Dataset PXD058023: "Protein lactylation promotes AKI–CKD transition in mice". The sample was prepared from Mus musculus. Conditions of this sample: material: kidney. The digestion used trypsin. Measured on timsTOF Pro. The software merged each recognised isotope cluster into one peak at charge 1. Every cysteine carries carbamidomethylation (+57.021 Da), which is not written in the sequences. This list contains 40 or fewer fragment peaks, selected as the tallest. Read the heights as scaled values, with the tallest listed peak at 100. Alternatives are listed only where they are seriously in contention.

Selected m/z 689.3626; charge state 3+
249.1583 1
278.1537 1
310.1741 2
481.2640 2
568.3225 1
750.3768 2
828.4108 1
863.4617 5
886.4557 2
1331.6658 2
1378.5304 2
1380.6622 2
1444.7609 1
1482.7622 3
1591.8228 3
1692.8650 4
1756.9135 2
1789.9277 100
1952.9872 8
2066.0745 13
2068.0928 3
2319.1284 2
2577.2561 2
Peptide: IYPTFLHLHGK(hib)TFDYK
Match probability: 35%
Fragment ions:
y(2) 310.17
y(10) 1331.67
y(11) 1444.76
y(12) 1591.82
y(13) 1692.87
y(14) 1789.93
y(15) 1952.99
b(14) 1756.91
y(14)-H2O++ 886.46
a(2) 249.16
precursor 2066.07